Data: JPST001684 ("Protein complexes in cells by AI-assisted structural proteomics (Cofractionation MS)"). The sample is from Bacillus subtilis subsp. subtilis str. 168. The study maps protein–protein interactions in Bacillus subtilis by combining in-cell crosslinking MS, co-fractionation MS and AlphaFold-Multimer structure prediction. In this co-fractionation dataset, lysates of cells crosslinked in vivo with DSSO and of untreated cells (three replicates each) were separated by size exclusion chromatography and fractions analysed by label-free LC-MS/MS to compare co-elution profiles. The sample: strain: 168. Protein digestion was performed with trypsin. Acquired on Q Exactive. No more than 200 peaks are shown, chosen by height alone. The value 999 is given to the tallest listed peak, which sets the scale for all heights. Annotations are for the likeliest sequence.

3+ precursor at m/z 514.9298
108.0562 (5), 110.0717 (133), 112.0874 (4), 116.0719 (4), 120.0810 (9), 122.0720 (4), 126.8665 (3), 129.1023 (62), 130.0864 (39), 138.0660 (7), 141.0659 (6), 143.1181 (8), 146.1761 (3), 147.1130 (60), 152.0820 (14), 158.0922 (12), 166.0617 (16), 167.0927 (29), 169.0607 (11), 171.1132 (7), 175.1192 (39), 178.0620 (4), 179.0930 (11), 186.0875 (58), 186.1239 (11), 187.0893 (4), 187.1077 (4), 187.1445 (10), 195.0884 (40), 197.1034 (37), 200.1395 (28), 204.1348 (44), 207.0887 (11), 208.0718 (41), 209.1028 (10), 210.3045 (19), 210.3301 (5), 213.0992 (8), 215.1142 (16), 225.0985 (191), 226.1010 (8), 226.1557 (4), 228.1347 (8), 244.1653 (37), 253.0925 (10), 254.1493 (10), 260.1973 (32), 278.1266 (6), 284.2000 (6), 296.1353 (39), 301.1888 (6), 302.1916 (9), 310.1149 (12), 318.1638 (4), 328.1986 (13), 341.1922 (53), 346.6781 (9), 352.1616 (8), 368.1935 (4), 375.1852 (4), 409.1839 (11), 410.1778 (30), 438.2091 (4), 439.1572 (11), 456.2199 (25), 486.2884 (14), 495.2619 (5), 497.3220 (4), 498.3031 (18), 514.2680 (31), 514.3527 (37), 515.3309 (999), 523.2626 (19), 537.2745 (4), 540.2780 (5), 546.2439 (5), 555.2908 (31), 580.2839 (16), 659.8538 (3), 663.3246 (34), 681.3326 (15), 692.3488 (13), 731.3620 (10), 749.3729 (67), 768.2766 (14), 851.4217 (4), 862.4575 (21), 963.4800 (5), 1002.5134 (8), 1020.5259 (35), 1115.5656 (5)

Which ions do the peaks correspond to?
147.1130 y1 +K, 204.1348 y2 +G, 341.1922 y3 +H, 456.2199 y4 +D, 555.2908 y5 +V, 692.3488 y6 +H, 346.6781 y6++, 749.3729 y7 +G, 375.1852 y7++, 862.4575 y8 +I, 1020.5259 y10 +GT, 659.8538 y13++ +ANI, 225.0985 b2 +SH, 296.1353 b3 +A, 410.1778 b4 +N, 523.2626 b5 +I, 580.2839 b6 +G, 681.3326 b7 +T, 129.1023 y1-H2O, 130.0864 y1-NH3, 186.1239 y2-H2O, 187.1077 y2-NH3, 438.2091 y4-H2O, 537.2745 y5-H2O, 731.3620 y7-H2O, 1002.5134 y10-H2O, 207.0887 b2-H2O, 278.1266 b3-H2O, 663.3246 b7-H2O, 197.1034 a2, 143.1181 internal IG-CO, 158.0922 internal AN-CO, 167.0927 internal GH-CO, 171.1132 internal IG, 186.0875 internal AN, 195.0884 internal GH, 200.1395 internal NI-CO, 209.1028 internal HA, 228.1347 internal NI, 253.0925 internal DH, 310.1149 internal DHG, 352.1616 internal HVD, 409.1839 internal GHVD, 110.0717 Imm-H, 187.0893 internal AN iso1, 226.1010 b2 iso1

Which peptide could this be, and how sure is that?
SHANIGTIGHVDHGK (confidence 99%)

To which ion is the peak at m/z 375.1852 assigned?
That's y7++ at m/z 375.1852, in other words the last 7 residues (GHVDHGK), charge 2+.

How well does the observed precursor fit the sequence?
Error in ppm: -1.5 (calculated m/z 514.9306).

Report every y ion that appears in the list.
y1, y2, y3, y4, y5, y6, y7, y8, y10 and y13.

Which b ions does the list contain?
b2, b3, b4, b5, b6 and b7.